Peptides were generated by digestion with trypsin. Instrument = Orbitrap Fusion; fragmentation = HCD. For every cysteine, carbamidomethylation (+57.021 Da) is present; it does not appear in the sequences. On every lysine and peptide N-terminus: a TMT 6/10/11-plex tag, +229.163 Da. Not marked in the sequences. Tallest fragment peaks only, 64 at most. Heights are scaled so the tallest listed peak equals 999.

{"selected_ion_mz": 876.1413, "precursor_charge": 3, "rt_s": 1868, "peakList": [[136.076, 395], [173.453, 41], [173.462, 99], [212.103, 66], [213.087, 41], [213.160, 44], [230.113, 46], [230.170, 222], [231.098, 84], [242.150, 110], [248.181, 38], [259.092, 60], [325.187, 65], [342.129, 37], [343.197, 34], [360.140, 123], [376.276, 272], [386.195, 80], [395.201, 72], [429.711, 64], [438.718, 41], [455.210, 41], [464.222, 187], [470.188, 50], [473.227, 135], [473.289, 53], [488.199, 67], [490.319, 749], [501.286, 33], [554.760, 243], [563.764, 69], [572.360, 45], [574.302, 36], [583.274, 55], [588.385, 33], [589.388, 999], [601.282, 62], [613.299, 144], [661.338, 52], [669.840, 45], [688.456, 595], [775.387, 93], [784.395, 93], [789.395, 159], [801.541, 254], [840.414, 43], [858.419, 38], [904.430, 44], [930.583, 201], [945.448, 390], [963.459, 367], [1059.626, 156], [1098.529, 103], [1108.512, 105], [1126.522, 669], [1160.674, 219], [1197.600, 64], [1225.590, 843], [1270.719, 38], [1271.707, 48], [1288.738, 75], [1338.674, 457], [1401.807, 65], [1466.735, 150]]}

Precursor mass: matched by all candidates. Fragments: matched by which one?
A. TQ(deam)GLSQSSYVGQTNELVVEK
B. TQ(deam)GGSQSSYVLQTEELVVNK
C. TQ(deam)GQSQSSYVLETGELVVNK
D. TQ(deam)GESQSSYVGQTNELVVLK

TQ(deam)GGSQSSYVLQTEELVVNK, choice B.

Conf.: strong
Annotated peaks: y3+ = 589.39, b10+ = 1225.59, y2+ = 490.32, b9+ = 1126.52, y4+ = 688.46, b11+ = 1338.67, imm. Y = 136.08, b8-H2O+ = 945.45, b8+ = 963.46, y1+ = 376.28, y5+ = 801.54, tag ion = 230.17, y8+ = 1160.67, y6+ = 930.58, b6+ = 789.40, y7+ = 1059.63, b12+ = 1466.74, TEEL internal = 473.23, TEE internal = 360.14, LQ internal = 242.15, b9-H2O+ = 1108.51, a9+ = 1098.53, TE internal = 231.10, y9+ = 1288.74, QTEE internal = 488.20, QT-H2O internal = 212.10, y10+ = 1401.81, LQT-H2O internal = 325.19, a10+ = 1197.60, EE internal = 259.09, y2-NH3+ = 473.29, b5+ = 661.34, y9-NH3+ = 1271.71, QT internal = 230.11, y3-NH3+ = 572.36, VL internal = 213.16, TE-H2O internal = 213.09, y9-H2O+ = 1270.72, b7-H2O+ = 858.42, TEE-H2O internal = 342.13, b4+ = 574.30, LQT internal = 343.20